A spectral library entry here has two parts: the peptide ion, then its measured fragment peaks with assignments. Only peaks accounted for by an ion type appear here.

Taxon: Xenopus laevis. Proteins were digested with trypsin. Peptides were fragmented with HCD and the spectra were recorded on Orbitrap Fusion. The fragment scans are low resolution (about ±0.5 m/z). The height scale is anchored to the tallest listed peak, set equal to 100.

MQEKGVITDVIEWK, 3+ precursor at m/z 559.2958
129.04 | 100% = y1-H2O
147.11 | 78% = y1
260.09 | 52% = b2
316.14 | 50% = y2-NH3
333.25 | 76% = y2
542.25 | 41% = b10-H2O 2+
575.23 | 72% = y4
673.19 | 95% = b6
789.40 | 61% = y6
790.32 | 32% = y6 iso1
890.47 | 59% = y7
1003.39 | 40% = y8
Chance of being right: 0.99

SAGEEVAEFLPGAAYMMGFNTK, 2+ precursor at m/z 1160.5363
129.11 | 22% = y1-H2O
345.18 | 9% = b4 or y3-NH3
456.07 | 11% = b5-H2O
474.10 | 15% = b5
545.17 | 9% = a6
555.24 | 12% = b6-H2O
566.17 | 15% = y5
573.14 | 10% = b6
626.23 | 11% = b7-H2O
644.34 | 14% = b7
697.37 | 17% = y6
773.30 | 11% = b8
828.35 | 9% = y7
902.46 | 9% = b9-H2O
920.34 | 17% = b9
991.41 | 10% = y8
1133.52 | 11% = y10
1270.54 | 11% = y12-NH3
1287.54 | 100% = y12
1288.55 | 86% = y12 iso1
1400.61 | 20% = y13
1401.69 | 17% = y13 iso1
1547.70 | 17% = y14
1548.68 | 14% = y14 iso1
Chance of being right: 0.99

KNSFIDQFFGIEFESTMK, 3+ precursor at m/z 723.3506
120.18 | 100% = Imm-F
129.12 | 55% = y1-H2O
215.12 | 17% = a2
226.19 | 18% = b2-NH3
243.09 | 15% = b2
278.20 | 14% = y2
379.29 | 16% = y3
466.12 | 36% = y4
573.23 | 15% = b5-NH3
590.27 | 30% = b5
595.27 | 28% = y5
705.34 | 34% = b6
742.32 | 61% = y6
743.37 | 20% = y6 iso1
815.41 | 17% = b7-H2O
833.37 | 51% = b7
834.34 | 22% = b7 iso1
871.37 | 95% = y7
872.40 | 33% = y7 iso1
980.43 | 44% = b8
981.43 | 17% = b8 iso1
984.52 | 24% = y8
1041.47 | 90% = y9
1042.48 | 44% = y9 iso1
1184.58 | 31% = b10
1188.51 | 39% = y10
1189.47 | 20% = y10 iso1
Chance of being right: 0.99

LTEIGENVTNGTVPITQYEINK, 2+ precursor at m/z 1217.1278
129.14 | 15% = y1-H2O
197.06 | 12% = b2-H2O
261.17 | 16% = y2
326.07 | 20% = b3-H2O
344.11 | 14% = b3
374.24 | 14% = y3
429.16 | 8% = a4
440.15 | 10% = b4-NH3
503.19 | 10% = y4
666.35 | 12% = y5
838.46 | 10% = b8-H2O
856.38 | 10% = b8
895.38 | 23% = y7
896.52 | 8% = y7 iso1
1105.53 | 100% = y9
1106.50 | 76% = y9 iso1
1204.61 | 13% = y10
1310.61 | 9% = b13-H2O
1362.67 | 13% = y12
1363.72 | 10% = y12 iso1
1476.74 | 9% = y13
1577.76 | 11% = y14
Chance of being right: 0.99